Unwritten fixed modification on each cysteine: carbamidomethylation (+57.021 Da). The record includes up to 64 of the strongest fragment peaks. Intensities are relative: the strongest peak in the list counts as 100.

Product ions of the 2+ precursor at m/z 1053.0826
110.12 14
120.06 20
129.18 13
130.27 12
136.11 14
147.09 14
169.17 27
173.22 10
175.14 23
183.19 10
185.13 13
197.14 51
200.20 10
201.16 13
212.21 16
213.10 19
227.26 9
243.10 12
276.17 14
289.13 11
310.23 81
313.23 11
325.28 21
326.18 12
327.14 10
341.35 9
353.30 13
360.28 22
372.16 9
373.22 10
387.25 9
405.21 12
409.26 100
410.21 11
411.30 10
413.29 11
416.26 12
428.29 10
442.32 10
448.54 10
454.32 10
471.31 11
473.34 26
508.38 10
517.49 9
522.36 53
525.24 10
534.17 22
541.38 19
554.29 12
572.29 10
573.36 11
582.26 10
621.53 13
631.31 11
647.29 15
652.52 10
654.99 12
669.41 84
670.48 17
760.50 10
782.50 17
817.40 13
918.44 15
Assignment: [+26.0157]-AVIVIVGDNTDEALPVLANR (probable)
Modified residues: an acetaldehyde adduct on the N-terminus | Theoretical neutral mass: 2104.1528 Da | Precursor error: -1.0 ppm | Explained intensity: 47% | Cleavages seen: 12 of 19 | Neutral mass: 2104.151 Da
Annotated peaks: {"y1": 175.14, "y2": 289.13, "y3": 360.28, "y4": 473.34, "y5": 572.29, "y6": 669.41, "y7": 782.50, "b2": 197.14, "b3": 310.23, "b4": 409.26, "b5": 522.36, "b6": 621.53, "a2": 169.17, "b4 iso1": 410.21, "y6 iso1": 670.48}

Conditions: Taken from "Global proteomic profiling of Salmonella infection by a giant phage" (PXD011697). Experimental condition: organism: Salmonella enterica serovar Typhimurium; material: cells; medium: M9CA medium with glucose. Peptides were generated by digestion with trypsin. Which instrument? Orbitrap Fusion Lumos. Expect fragment mass errors of up to 0.5 m/z.